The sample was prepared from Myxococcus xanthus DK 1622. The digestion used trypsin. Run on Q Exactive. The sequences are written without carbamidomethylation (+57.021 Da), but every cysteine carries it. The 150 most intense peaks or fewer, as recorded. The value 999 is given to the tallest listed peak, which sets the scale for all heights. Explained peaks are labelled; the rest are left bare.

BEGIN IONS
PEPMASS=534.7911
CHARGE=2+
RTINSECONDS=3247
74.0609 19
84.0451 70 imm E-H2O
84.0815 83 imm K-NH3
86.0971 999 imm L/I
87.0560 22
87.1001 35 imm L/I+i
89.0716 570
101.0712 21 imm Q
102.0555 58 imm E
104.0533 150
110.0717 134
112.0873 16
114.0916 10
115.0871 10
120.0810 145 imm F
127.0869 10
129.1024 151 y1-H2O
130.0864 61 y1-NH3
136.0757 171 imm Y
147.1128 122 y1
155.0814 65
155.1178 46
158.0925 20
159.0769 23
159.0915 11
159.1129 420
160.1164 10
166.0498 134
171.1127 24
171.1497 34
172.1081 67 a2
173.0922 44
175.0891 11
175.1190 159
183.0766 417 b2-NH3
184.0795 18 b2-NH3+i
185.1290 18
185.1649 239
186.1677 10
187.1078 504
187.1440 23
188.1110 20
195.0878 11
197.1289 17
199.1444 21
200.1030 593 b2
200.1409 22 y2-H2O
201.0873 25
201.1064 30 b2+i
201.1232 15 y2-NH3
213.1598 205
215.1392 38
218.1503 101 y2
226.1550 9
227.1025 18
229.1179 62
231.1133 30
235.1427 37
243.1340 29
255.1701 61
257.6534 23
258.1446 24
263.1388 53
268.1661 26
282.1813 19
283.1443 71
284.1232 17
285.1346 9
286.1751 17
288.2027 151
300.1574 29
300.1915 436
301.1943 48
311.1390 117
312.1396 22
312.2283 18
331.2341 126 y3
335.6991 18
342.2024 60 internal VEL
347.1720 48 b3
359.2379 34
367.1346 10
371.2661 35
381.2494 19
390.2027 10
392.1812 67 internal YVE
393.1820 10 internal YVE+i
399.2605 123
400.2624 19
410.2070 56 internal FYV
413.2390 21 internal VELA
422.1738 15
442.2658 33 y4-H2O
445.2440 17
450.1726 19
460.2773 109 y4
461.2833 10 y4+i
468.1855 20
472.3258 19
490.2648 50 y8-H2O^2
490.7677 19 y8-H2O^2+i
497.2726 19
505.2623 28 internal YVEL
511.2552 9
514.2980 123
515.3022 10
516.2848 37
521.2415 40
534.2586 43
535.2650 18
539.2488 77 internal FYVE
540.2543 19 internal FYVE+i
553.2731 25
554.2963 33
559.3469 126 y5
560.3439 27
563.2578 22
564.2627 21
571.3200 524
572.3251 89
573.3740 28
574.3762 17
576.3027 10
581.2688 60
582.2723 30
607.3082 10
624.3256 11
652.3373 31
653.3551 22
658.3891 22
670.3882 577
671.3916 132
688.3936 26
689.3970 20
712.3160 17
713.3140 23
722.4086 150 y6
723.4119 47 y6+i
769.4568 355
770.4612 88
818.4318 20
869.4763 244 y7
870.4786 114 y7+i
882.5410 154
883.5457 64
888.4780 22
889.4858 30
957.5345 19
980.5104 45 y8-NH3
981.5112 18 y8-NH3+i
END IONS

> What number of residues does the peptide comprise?
The peptide has 9 residues.

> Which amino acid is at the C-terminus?
K = lysine.

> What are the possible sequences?
AQFYVELAK (0.99)
Probably co-isolated: SVIVVGPELR (2+), giving y1 175.1190, b2 187.1078, y2 288.2027, b3 300.1915, b4 399.2605, y4 514.2980, y5 571.3200, y6 670.3882, y7 769.4568, y8 882.5410